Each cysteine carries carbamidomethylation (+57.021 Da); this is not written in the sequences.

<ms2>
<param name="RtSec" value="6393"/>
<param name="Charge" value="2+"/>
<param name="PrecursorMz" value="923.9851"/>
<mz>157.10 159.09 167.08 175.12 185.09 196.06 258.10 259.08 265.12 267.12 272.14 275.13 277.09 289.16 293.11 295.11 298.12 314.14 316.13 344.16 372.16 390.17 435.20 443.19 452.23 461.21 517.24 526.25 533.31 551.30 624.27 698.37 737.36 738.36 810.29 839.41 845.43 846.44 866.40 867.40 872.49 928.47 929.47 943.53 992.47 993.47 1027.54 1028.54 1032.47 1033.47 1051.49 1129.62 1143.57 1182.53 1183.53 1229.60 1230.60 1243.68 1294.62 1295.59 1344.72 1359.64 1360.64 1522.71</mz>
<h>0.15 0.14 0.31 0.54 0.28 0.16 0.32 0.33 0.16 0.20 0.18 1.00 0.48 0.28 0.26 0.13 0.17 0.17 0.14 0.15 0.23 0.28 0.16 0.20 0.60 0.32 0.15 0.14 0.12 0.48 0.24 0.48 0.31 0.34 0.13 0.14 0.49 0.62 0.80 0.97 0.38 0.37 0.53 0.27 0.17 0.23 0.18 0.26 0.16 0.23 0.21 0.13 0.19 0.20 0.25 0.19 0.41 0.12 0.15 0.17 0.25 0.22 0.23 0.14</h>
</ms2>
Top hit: EM[Oxidation]ILTNSVAPIEWSLK
Reliability: 90%
Formula: C83H135N19O26S
Monoisotopic mass: 1845.9546 Da
Error: +0.5 ppm
Bonds covered: 8 of 15
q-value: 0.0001
Neutral mass: 1845.956 Da
Stretches of unproven order: E1-M2, S7-V8, P10-E12, W13-K16
Assigned peaks: {"y4": 533.31, "y7": 872.49, "y8": 943.53, "y10": 1129.62, "y11": 1243.68, "y12": 1344.72, "b2": 277.09, "b3": 390.17, "b2-H2O": 259.08, "b3-H2O": 372.16, "Imm-W": 159.09}
Looks chimeric with: HHWYLEPSMYESDVM[Oxidation]FFVYNR (3+, m/z 922.74): y1 175.12, b2 275.13, y2 289.16, y3 452.23, b3 461.21, y4 551.30, b4 624.27, y5 698.37, b5 737.36, y6 845.43, b6 866.40, y7 992.47

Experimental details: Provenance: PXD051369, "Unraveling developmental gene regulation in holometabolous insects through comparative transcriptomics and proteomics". Sample origin: Bombyx mori. The sample: material: whole animal; time: egg, freshly laid (white); stage: egg. The protease used was trypsin. Instrument: Orbitrap Exploris 480 (fragmentation by HCD).